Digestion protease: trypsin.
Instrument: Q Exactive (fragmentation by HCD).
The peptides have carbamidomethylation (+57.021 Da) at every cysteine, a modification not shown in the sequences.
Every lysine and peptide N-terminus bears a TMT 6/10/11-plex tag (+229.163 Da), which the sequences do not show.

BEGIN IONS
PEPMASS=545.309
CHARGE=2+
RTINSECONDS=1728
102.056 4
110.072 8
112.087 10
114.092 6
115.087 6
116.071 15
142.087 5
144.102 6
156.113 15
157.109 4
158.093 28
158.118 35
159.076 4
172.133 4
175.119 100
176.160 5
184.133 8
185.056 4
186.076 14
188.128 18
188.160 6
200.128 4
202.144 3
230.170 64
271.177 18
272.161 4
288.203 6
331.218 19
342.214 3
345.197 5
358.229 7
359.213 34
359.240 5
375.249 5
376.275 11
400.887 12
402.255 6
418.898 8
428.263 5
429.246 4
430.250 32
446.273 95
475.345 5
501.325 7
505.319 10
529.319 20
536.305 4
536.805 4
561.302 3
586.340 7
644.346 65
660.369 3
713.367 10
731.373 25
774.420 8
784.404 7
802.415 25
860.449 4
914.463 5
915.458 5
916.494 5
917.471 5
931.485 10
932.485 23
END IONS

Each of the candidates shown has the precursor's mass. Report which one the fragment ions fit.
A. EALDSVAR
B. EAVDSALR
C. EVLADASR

Option B. For the b and y ions, the match counts are 4 for A, 12 for B and 2 for C.

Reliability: high, 99%
Identified fragments: 102.06: imm(E), 112.09: imm(R-NH3), 157.11: y1-H2O, 158.09: y1-NH3, 159.08: internal SA, 175.12: y1, 230.17: tag ion, 271.18: y2-NH3, 272.16: internal SAL, 288.20: y2, 331.22: a1, 342.21: y3-NH3, 359.21: b1, 359.24: y3, 402.26: a2, 428.26: y4-H2O, 429.25: y4-NH3, 430.25: b2, 446.27: y4, 501.33: a3, 529.32: b3, 536.31: parent-H2O++, 536.81: parent-H2O++ iso1, 561.30: y5, 644.35: b4, 660.37: y6, 713.37: b5-H2O, 731.37: b5, 774.42: a6, 784.40: b6-H2O, 802.42: b6